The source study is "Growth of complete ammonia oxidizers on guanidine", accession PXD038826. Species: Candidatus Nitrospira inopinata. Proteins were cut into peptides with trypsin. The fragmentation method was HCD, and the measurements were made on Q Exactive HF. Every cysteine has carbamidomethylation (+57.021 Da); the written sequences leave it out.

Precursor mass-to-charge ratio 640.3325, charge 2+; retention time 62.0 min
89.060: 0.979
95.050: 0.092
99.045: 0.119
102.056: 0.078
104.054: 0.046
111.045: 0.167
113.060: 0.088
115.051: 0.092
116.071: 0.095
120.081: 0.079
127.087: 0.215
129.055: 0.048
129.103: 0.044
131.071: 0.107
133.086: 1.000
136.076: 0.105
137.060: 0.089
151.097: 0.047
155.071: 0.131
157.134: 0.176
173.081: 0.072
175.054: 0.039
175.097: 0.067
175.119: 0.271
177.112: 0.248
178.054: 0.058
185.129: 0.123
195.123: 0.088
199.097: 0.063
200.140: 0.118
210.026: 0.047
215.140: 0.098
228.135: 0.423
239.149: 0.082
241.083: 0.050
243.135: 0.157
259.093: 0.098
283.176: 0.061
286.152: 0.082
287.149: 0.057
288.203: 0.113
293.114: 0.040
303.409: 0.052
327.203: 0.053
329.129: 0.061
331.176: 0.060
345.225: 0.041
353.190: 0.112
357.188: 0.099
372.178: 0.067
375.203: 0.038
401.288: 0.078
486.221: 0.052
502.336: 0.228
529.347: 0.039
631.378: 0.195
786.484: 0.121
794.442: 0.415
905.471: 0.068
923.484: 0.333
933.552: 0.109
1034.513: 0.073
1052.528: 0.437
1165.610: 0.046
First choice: [Carbamyl]-AIEEYETILR 0.80 / something else 0.20
Annotated peaks:
m/z 175.119: y(1) +R
m/z 288.203: y(2) +L
m/z 401.288: y(3) +I
m/z 502.336: y(4) +T
m/z 631.378: y(5) +E
m/z 794.442: y(6) +Y
m/z 923.484: y(7) +E
m/z 1052.528: y(8) +E
m/z 1165.610: y(9) +I
m/z 115.051: b(1) +[Carbamyl]-A
m/z 228.135: b(2) +I
m/z 486.221: b(4) +EE
m/z 905.471: y(7)-H2O
m/z 1034.513: y(8)-H2O
m/z 200.140: a(2)
m/z 372.178: int. IEE
m/z 102.056: E immonium
m/z 136.076: Y immonium